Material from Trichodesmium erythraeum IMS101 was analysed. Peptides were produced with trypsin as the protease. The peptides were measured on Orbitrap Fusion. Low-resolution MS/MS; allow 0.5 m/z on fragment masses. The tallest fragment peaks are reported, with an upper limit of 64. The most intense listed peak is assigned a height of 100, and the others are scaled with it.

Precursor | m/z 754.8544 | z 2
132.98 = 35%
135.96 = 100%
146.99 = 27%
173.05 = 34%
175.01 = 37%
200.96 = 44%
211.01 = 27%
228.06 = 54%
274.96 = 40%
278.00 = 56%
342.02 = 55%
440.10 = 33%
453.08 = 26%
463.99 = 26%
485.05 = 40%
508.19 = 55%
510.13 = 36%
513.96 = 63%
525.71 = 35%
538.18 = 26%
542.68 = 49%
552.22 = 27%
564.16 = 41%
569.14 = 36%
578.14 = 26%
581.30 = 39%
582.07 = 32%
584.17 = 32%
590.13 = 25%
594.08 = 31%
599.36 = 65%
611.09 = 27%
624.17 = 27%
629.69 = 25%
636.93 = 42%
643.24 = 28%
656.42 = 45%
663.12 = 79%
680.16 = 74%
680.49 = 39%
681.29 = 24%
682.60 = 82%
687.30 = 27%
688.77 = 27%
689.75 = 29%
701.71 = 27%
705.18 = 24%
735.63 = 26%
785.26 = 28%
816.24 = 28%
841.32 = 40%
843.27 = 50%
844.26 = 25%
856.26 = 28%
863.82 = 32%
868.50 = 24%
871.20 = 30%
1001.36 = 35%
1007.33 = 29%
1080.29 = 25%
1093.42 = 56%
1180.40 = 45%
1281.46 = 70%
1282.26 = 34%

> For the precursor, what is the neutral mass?
The neutral mass is 1507.694 Da, from (m/z − 1.00728) × 2.

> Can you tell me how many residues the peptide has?
Peptide length = 13 residues.

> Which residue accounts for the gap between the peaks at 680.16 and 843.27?
The residue matching the gap of 163.11 is tyrosine (Y), residue mass 163.06.

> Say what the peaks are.
y1 (175.01), y4 (508.19), y6 (680.16), y7 (843.27), y9 (1093.42), y10 (1180.40), y11 (1281.46), y12++ (705.18), b2 (228.06), b9 (1001.36), y9-H2O++ (538.18), b2-NH3 (211.01), b5-H2O (485.05), Y immonium (135.96), y7 isotope (844.26), y11 isotope (1282.26)

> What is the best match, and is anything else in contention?
1. VQTSSYYGDVSFR | 99%

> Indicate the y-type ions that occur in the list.
y1, y4, y6, y7, y9, y10, y11 and y12.

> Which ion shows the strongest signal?
m/z 135.96 is assigned as Y immonium, that is, the immonium ion of tyrosine.

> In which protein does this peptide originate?
ATP-dependent Clp protease proteolytic subunit (Tery_1246, Q116I1), residues 8 to 20.

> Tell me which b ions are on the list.
b2 and b9.